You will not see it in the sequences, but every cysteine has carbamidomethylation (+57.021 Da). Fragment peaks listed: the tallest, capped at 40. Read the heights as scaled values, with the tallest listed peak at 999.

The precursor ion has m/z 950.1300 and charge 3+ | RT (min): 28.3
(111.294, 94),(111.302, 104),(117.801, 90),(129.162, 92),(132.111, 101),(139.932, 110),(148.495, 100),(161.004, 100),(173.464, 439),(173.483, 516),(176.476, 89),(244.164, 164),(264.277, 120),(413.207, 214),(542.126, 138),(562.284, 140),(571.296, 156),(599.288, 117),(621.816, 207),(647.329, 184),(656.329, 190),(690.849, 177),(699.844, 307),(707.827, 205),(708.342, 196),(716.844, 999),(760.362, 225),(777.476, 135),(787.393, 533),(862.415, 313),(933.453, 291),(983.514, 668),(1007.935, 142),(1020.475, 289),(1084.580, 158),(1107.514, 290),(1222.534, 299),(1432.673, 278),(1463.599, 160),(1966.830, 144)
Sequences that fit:
1. KGTPSSQTPVTGTSSPLDSSATEESATPK - strong
Calculated mass: 2847.3622 Da
Mass error: +2.1 ppm
Matched intensity: 64%
Bonds covered: 13 of 28
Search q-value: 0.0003
From protein: Eukaryotic translation initiation factor 5B (tif52, B6K2T4)
Residues: 156-184
Residues the ladder does not order: K1-T8, P9-V10, P16-L17, T22-T27, P28-K29
Assigned peaks:
| m/z | ion |
|---|---|
| 244.164 | y2 |
| 562.284 | b12-H2O^2 |
| 571.296 | b12^2 |
| 621.816 | b13^2 |
| 656.329 | b14-H2O^2 |
| 699.844 | b15-H2O^2 |
| 707.827 | y14-H2O^2 |
| 708.342 | y14-NH3^2 |
| 716.844 | y14^2 |
| 760.362 | y15^2 |
| 787.393 | b8 |
| 862.415 | y8 |
| 933.453 | y9 |
| 983.514 | b10 |
| 1020.475 | y10 |
| 1084.580 | b11 |
| 1107.514 | y11 |
| 1222.534 | y12 |
| 1432.673 | y14 |

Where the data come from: Origin (species): Schizosaccharomyces japonicus. Protein cleavage by trypsin. Fragmentation by HCD; spectra measured on Orbitrap Fusion.